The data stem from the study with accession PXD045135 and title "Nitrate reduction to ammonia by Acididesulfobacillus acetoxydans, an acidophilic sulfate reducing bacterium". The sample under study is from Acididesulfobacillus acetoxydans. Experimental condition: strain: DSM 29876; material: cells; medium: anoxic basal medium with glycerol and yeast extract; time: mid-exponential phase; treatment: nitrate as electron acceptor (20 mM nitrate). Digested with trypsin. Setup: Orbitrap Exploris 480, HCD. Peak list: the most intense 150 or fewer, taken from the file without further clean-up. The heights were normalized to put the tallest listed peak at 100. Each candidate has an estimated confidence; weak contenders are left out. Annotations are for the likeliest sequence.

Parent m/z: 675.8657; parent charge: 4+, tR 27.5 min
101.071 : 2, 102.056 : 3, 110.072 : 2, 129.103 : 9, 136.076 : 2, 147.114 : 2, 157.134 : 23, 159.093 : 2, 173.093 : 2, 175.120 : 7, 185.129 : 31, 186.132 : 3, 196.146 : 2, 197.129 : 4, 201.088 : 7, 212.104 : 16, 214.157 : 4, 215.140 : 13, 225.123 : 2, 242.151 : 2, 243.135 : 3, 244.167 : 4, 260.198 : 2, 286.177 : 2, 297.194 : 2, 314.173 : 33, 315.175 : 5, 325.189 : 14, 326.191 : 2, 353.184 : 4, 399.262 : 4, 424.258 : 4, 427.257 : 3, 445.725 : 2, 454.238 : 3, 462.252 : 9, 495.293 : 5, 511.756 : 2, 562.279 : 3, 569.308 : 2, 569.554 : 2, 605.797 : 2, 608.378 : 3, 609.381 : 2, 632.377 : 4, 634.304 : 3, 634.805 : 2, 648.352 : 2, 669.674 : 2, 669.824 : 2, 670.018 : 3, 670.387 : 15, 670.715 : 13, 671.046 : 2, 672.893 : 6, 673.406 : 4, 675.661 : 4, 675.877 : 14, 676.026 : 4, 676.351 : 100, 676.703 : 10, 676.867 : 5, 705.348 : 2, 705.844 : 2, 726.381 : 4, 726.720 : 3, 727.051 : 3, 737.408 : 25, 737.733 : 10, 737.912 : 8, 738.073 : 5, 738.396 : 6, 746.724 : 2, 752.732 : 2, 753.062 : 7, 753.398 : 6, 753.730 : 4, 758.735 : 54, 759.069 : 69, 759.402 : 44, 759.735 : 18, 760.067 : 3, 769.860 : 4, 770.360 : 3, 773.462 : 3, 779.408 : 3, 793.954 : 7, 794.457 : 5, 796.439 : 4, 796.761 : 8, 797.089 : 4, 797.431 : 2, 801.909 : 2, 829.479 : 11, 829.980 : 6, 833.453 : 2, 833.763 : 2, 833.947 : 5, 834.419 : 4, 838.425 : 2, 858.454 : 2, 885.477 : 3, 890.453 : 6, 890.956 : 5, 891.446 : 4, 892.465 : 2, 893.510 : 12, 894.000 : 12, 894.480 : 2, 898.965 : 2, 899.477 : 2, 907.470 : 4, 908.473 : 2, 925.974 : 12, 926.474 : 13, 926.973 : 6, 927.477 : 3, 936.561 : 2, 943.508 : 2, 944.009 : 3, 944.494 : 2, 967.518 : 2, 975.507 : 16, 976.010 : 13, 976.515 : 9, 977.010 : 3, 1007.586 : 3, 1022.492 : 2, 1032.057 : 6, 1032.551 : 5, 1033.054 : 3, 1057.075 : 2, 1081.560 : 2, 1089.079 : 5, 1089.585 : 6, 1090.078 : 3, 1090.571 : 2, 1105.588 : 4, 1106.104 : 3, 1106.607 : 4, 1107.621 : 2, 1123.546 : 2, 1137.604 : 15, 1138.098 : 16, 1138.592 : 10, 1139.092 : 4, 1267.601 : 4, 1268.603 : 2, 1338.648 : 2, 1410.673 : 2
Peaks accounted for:
- y21^3+i, 759.07
- y21^3, 758.74
- y21^3+2i, 759.40
- b3, 314.17
- b2, 185.13
- a2, 157.13
- y21^3+3i, 759.74
- y18^2, 975.51
- y21^2+i, 1138.10
- int. PN, 212.10
- y21^2, 1137.60
- int. IPN, 325.19
- y18^2+i, 976.01
- int. EI-28, 215.14
- y17^2+i, 926.47
- y17^2, 925.97
- y21^2+2i, 1138.59
- y18^2+2i, 976.52
- int. AE, 201.09
- y1, 175.12
- b13-18^2, 672.89
- y17^2+2i, 926.97
- y16^2, 890.45
- y19^2, 1032.06
- y20^2+i, 1089.59
- b3+i, 315.18
- int. PNIVA, 495.29
- y16^2+i, 890.96
- y19^2+i, 1032.55
- y20^2, 1089.08
- a4, 399.26
- y5, 632.38
- y22^3, 796.44
- y21^2+3i, 1139.09
- y14^2, 769.86
- y20^3, 726.38
- y7, 907.47
- int. PNIV, 424.26
- y11, 1267.60
- y18^2+3i, 977.01
- y20^2+2i, 1090.08
- y19^2+2i, 1033.05
- y20^3+i, 726.72
- int. PNIVAL, 608.38
- y17^2+3i, 927.48
- b2+i, 186.13
- y18-64^2+i, 944.01
- y11^2, 634.30
- y7^2, 454.24
- immonium E, 102.06
- y14^2+i, 770.36
- y6, 779.41
- int. EI, 243.14
- y20^3+2i, 727.05
- b4, 427.26
- y9^2, 562.28
- y18-64^2, 943.51
- y20^2+3i, 1090.57
- y7-17^2, 445.73
- a3, 286.18
- y11^2+i, 634.81
- immonium Q, 101.07
- y13^2, 705.35
- int. IPN+i, 326.19
- y12^2, 669.82
- y8, 1022.49
- y9, 1123.55
- y7+i, 908.47
- int. PNIVAL+i, 609.38
- y12, 1338.65
- y11+i, 1268.60
- int. AE-28, 173.09
- y8^2, 511.76
- y13^2+i, 705.84
- y10^2, 605.80
- y20-64^2, 1057.08
- y16-64^2, 858.45
- int. EI-18, 225.12
ID: LAEIPNIVALKEAAGSTDQM(ox)SELKR, 99%
PTMs: oxidation on M20; Calculated monoisotopic mass: 2699.4164 Da; Explained intensity: 59%; Cleavages seen: 19 of 24; Order not fixed by the main ion series: L1-A2, L10-K11, S21-K24